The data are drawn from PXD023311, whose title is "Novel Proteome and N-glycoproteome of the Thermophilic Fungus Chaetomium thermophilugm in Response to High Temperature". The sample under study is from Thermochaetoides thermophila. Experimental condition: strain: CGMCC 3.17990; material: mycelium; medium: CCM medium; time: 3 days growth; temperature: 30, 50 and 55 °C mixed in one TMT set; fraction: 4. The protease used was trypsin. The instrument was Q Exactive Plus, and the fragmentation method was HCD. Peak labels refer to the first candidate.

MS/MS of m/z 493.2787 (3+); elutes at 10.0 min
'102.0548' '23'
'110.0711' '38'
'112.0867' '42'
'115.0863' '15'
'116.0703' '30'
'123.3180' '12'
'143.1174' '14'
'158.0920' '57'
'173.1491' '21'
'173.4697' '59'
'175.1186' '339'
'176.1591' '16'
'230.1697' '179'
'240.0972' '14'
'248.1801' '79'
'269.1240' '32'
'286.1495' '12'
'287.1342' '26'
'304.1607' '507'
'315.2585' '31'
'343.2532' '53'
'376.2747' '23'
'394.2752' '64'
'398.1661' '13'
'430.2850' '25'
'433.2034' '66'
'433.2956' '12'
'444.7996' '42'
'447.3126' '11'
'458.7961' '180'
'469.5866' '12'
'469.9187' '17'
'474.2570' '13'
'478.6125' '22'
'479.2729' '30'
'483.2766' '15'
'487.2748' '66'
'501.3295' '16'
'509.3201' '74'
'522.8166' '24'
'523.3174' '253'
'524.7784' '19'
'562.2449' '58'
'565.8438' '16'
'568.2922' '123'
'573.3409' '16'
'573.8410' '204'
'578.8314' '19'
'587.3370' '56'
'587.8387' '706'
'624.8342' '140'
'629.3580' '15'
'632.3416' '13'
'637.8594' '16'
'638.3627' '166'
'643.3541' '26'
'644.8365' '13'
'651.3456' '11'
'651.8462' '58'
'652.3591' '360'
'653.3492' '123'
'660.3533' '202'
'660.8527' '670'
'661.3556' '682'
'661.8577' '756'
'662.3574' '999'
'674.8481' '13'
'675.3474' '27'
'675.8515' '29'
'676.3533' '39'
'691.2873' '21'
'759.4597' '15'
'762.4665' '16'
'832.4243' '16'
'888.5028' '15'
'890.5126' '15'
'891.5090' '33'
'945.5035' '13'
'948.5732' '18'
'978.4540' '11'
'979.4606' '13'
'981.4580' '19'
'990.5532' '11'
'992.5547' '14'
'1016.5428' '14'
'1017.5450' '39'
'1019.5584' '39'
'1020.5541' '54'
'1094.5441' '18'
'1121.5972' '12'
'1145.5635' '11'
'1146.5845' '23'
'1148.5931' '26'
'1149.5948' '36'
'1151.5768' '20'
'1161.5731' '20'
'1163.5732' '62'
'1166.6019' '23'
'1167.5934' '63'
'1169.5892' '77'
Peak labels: 175.1186: y1 +R | 304.1607: y2 +E | 433.2034: y3 +E | 562.2449: y4 +E | 691.2873: y5 +E | 524.7784: y6++ +K(+229.16) | 568.2922: y7++ +S | 343.2532: b1 +(+229.16)-L | 430.2850: b2 +S | 394.2752: b3++ +K(+229.16) | 458.7961: b4++ +E | 523.3174: b5++ +E | 587.8387: b6++ +E | 652.3591: b7++ +E | 158.0920: y1-NH3 | 286.1495: y2-H2O | 287.1342: y2-NH3 | 578.8314: b6-H2O++ | 643.3541: b7-H2O++ | 315.2585: a1 | 487.2748: precursor-H2O+++ | 102.0548: E immonium | 112.0867: R-NH3 immonium | 230.1697: cleaved tag
Hits: {"(+229.16)-LSK(+229.16)EEEER": 0.99}
Intensity explained: 37% | Bonds covered: 7 of 7 | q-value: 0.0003 | Stretches of unproven order: none